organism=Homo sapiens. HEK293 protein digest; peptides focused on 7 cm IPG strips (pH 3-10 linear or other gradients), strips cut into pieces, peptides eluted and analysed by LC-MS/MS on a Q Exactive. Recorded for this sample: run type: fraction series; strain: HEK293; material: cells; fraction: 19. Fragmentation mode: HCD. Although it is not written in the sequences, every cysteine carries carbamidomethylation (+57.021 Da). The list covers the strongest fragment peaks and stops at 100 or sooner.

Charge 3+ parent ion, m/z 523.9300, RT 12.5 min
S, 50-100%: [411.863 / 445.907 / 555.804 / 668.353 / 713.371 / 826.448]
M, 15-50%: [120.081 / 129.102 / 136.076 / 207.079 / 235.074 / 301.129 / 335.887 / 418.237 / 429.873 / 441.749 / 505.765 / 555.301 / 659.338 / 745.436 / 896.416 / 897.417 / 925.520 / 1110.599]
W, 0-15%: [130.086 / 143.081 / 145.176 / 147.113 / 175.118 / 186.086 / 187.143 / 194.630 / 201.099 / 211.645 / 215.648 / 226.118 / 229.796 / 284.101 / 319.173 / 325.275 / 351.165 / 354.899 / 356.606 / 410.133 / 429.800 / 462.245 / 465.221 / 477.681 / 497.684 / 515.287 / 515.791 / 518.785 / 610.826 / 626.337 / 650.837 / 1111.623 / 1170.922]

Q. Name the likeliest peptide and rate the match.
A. M[Oxidation]SPQGQVLSAHVSGR
Estimated confidence: 99%

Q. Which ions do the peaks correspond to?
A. y1+ 175.118 | y3+ 319.173 | y4+ 418.237 | y5+ 555.301 | y6+ 626.337 | y7+ 713.371 | y8+ 826.448 | y9+ 925.520 | y11+ 1110.599 | y11++ 555.804 | y13++ 668.353 | y13+++ 445.907 | b2+ 235.074 | y10-NH3++ 518.785 | y12-H2O++ 610.826 | a2+ 207.079